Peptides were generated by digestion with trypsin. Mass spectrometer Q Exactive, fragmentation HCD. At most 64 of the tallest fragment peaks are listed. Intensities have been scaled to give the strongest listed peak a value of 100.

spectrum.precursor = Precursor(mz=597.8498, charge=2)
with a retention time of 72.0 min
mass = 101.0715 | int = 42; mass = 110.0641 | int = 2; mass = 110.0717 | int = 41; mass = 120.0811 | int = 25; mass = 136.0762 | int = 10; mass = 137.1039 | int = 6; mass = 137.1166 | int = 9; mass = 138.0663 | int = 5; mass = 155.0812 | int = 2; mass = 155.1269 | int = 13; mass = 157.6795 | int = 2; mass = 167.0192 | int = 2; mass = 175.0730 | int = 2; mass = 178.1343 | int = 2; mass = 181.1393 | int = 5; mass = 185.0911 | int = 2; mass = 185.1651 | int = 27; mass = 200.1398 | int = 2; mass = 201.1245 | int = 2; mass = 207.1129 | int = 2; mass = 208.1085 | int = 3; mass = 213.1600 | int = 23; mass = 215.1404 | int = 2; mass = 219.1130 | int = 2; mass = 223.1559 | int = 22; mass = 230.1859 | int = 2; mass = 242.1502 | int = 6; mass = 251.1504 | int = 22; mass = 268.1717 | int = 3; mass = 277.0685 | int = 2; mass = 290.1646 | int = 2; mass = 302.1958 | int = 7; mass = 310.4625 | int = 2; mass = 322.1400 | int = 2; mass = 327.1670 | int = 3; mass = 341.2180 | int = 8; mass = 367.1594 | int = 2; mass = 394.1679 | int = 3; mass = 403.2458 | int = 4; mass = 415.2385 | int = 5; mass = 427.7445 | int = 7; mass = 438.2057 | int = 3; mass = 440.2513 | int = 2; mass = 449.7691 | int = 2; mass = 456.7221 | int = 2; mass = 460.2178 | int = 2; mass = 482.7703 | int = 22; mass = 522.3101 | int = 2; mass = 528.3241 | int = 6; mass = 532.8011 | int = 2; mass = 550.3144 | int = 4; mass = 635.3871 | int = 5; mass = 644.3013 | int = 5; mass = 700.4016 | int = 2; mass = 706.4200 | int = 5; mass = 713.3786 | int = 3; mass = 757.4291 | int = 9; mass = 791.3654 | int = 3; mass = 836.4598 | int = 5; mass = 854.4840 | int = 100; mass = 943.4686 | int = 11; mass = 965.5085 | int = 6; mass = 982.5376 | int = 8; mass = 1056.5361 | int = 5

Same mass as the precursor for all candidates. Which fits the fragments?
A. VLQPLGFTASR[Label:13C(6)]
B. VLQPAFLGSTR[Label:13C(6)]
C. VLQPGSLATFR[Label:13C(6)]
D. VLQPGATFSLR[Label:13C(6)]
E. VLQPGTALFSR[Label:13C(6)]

VLQPGTALFSR[Label:13C(6)], candidate E. b and y ions matched in the spectrum: 9 for A, 7 for B, 8 for C, 9 for D and 11 for E.

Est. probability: 0.99
Peak annotations:
| m/z | ion |
|---|---|
| 181.1393 | y1 |
| 268.1717 | y2 |
| 415.2385 | y3 |
| 528.3241 | y4 |
| 700.4016 | y6 |
| 757.4291 | y7 |
| 854.4840 | y8 |
| 427.7445 | y8^2+ |
| 982.5376 | y9 |
| 213.1600 | b2 |
| 341.2180 | b3 |
| 836.4598 | y8-H2O |
| 965.5085 | y9-NH3 |
| 482.7703 | y9-H2O^2+ |
| 185.1651 | a2 |
| 155.0812 | internal-PG |
| 242.1502 | internal-LQ |
| 327.1670 | internal-PGTA |
| 440.2513 | internal-PGTAL |
| 101.0715 | Q immonium |
| 120.0811 | F immonium |